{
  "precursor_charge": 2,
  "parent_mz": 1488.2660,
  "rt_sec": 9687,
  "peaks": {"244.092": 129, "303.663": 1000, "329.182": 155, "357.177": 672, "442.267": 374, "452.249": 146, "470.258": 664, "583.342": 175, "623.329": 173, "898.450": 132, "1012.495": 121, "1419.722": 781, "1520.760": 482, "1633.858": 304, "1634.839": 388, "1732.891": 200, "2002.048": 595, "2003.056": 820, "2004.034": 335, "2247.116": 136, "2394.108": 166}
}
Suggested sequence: GADILIFDEPTAVLTPSEIQELMTIMK, good
Modifications: none | Theoretical neutral mass: 2974.5283 Da | Precursor error: -3.6 ppm | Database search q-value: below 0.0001 | Taxon: Streptococcus mutans | Measured neutral mass: 2974.517 Da | Residues whose order the peaks leave open: G1-D3, F7-E9, P10-A12, P16-L22, M23-K27
Ions assigned: b3 244.092 | a4 329.182 | b4 357.177 | a5 442.267 | b5-18 452.249 | b5 470.258 | b6 583.342 | y5 623.329 | y12 1419.722 | y13 1520.760 | y14 1633.858 | y15 1732.891 | y18 2002.048 | y18+i 2003.056

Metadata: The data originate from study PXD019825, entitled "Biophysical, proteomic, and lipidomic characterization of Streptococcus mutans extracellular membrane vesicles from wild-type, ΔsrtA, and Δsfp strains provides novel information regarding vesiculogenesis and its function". Source organism: Streptococcus mutans serotype C. Recorded for this sample: material: cytoplasmic membrane; medium: Terleckyj defined medium; genotype: wild type. Protease for the digest: trypsin. Spectra from Q Exactive HF.